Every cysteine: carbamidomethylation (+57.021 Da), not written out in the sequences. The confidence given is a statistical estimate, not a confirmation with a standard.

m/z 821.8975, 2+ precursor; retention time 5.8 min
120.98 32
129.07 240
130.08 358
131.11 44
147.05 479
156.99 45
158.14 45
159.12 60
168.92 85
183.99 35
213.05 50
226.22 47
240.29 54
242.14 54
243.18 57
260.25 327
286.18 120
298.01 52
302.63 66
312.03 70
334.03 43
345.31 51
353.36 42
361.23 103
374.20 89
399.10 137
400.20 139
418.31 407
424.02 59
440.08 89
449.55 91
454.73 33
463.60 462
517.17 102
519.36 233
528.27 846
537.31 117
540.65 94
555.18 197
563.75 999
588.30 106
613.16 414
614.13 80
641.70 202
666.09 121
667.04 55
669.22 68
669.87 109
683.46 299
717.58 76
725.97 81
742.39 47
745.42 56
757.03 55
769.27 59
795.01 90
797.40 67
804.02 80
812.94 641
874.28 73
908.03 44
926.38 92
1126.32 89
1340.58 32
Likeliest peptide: ERHNEMEEAVGTIK (prob. 0.99)
Modifications: none
Formula: C67H111N21O25S
Error: +1.4 ppm
Matched intensity: 73%
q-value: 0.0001
Measured neutral mass: 1641.780 Da
Residues whose order the peaks leave open: E1-R2, H3-N4
What each peak is: y(1)-H2O 129.07, y(1)-NH3 130.08, y(1) 147.05, y(2)-H2O 242.14, y(2)-NH3 243.18, y(2) 260.25, b(2) 286.18, y(3) 361.23, y(4)-H2O 400.20, y(4) 418.31, y(8)++ 424.02, b(7)++ 463.60, y(5) 517.17, b(4)-H2O or b(8)-H2O++ 519.36, b(8)++ 528.27, b(4) 537.31, b(9)++ 563.75, y(6) 588.30, b(10)++ 613.16, b(11)++ 641.70, b(5) 666.09, b(5) M+1 667.04, y(7) 717.58, a(6) 769.27, b(6) 797.40, prec-H2O++ 812.94, b(7) 926.38, b(9) 1126.32, y(12)-NH3 1340.58

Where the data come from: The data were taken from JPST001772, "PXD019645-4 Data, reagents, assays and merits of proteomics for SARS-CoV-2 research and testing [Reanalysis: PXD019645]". Digestion enzyme: trypsin. Instrument: Orbitrap Fusion Lumos. Fragment masses are of low resolution, good to about 0.5 m/z.